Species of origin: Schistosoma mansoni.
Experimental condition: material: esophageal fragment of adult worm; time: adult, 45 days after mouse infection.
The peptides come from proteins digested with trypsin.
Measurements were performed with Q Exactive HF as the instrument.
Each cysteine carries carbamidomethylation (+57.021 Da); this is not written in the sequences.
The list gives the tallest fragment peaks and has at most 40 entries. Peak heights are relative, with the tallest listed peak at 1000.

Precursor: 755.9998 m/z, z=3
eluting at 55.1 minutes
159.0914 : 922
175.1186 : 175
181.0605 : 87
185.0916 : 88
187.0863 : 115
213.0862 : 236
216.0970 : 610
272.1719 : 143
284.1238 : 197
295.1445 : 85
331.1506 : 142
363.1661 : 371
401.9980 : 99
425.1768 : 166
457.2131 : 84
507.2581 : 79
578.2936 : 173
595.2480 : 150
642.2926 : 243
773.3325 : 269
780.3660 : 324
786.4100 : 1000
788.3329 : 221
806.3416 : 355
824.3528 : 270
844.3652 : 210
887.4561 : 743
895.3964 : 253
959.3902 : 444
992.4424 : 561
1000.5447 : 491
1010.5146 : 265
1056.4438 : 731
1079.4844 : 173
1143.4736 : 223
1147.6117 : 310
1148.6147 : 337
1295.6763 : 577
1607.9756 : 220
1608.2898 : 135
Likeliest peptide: NPHSAESTWLSPDAMANM(ox)YK
Probability correct: 90%
Formula: C97H144N26O33S2
Monoisotopic mass: 2264.9831 Da
Explained intensity: 47%
Bonds covered: 8 of 19
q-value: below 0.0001
Neutral mass: 2264.978 Da
Residues the ladder does not order: N1-T8, W9-L10, A16-N17, M18-K20
Fragment annotation: 159.0914 Imm-W; 1056.4438 y9; 992.4424 y9-CH4SO; 959.3902 y8; 806.3416 b8-H2O; 780.3660 y7-CH4SO; 824.3528 b8; 773.3325 y6; 895.3964 y8-CH4SO; 642.2926 y5; 1143.4736 y10; 844.3652 y7; 284.1238 PDA internal; 1079.4844 y10-CH4SO; 578.2936 y5-CH4SO; 425.1768 HSAE internal; 331.1506 b3-H2O; 457.2131 y3; 507.2581 y4-CH4SO
Probably co-isolated: SQFFITPGSEQIR (2+), giving 175.1186 y1; 216.0970 b2; 363.1661 b3; 786.4100 y7; 887.4561 y8; 1000.5447 y9; 1147.6117 y10